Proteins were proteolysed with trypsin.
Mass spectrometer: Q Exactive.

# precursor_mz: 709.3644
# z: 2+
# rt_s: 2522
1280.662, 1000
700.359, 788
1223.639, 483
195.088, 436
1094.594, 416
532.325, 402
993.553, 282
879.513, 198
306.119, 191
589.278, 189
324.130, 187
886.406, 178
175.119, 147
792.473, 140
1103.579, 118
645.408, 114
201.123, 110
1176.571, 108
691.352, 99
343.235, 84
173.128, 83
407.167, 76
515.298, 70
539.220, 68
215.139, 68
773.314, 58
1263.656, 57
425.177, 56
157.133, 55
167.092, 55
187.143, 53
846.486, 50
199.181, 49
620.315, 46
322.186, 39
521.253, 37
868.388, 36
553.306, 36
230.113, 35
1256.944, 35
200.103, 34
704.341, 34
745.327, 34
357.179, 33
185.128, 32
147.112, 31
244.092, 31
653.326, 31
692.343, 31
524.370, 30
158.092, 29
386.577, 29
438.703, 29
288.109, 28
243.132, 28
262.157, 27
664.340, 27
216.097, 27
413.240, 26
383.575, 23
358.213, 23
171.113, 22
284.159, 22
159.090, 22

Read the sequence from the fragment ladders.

The precursor m/z of 709.3644 at charge 2+ translates to a neutral mass of 1416.714 Da.

y series read C-terminus first; origin at water plus a proton (19.018):
y1 175.119: +156.101 = R
y2 322.186: +147.067 = F
y4 532.325: +210.139 = possibly L/I + P (order not shown)
y5 645.408: +113.083 = L/I
y6 792.473: +147.065 = F
y7 879.513: +87.040 = S
y8 993.553: +114.040 = N
y9 1094.594: +101.041 = T
y10 1223.639: +129.045 = E
y11 1280.662: +57.023 = G
Last y -> MH+ (whole peptide): 137.06 = H

b series, reading in from the N-terminus, initial value a proton (1.007):
b2 195.088: +194.081 = possibly G + H (order not shown)
b3 324.130: +129.042 = E
b4 425.177: +101.047 = T
b5 539.220: +114.043 = N
b7 773.314: +234.094 = possibly A + Y, or F + S, or H + P (order not shown)
b8 886.406: +113.092 = L/I

What the steps support is HGETNSFL[gap 210.139]FR; they leave the rest open. L is written for L/I.

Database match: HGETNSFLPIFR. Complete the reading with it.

PI accounts for the 210.139 gap (calc. 210.137).
Calculated mass 1416.715 Da; observed 1416.714 Da.

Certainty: confident
Labelled peaks:
- y1-17, 158.092
- a2, 167.092
- y1, 175.119
- b2, 195.088
- int. TN, 216.097
- b3-18, 306.119
- y2, 322.186
- b3, 324.130
- int. FLP, 358.213
- b4-18, 407.167
- b4, 425.177
- y4-17, 515.298
- y4, 532.325
- b5, 539.220
- y5, 645.408
- parent-18^2, 700.359
- a7, 745.327
- b7, 773.314
- y6, 792.473
- b8-18, 868.388
- y7, 879.513
- b8, 886.406
- y8, 993.553
- y9, 1094.594
- y10, 1223.639
- y11, 1280.662